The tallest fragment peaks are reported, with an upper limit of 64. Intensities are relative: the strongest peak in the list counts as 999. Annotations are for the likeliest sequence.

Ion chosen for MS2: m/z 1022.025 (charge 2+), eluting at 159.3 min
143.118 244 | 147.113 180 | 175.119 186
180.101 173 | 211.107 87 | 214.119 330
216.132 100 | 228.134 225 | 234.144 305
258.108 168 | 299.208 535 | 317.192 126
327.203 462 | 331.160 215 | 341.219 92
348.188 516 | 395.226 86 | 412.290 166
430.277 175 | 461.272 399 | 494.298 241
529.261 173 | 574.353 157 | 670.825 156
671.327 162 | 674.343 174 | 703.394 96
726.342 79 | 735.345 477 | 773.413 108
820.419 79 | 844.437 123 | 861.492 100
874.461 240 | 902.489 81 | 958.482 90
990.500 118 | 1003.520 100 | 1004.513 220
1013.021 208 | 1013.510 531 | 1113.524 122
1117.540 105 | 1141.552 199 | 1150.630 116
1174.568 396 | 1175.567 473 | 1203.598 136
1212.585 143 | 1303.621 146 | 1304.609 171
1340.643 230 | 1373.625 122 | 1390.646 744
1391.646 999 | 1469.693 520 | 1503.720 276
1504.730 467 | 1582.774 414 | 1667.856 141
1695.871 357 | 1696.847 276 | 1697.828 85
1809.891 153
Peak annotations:
* 147.113 = y1
* 234.144 = y2
* 348.188 = y3
* 461.272 = y4
* 574.353 = y5
* 703.394 = y6
* 902.489 = y8
* 228.134 = b2
* 1141.552 = b9
* 1212.585 = b10
* 1340.643 = b11
* 670.825 = b11++
* 1469.693 = b12
* 735.345 = b12++
* 1582.774 = b13
* 1695.871 = b14
* 1809.891 = b15
* 216.132 = y2-H2O
* 331.160 = y3-NH3
* 211.107 = b2-NH3
* 726.342 = b12-H2O++
* 1667.856 = a14
* 1013.021 = prec-H2O++
* 1013.510 = prec-NH3++
* 341.219 = internal ILN
* 671.327 = b11++ isotope
Proposed peptides:
- VQEQELREEAQEILNSK (99%)
Modified residues: none | Molecular formula: C85H143N25O33 | Calculated mass: 2042.0280 Da | Explained intensity: 41% | Backbone bonds with an ion: 9 of 16 | Source protein: MICOS complex subunit MIC60 (immt, Q6PFS4) | Protein positions: 501-517 | Species: Danio rerio | Observed mass: 2042.035 Da | Residues whose order the peaks leave open: V1-Q2, E3-E9

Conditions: Sample organism: Danio rerio. Conditions of this sample: material: whole brain homogenate. The protease used was trypsin. Recorded on Q Exactive.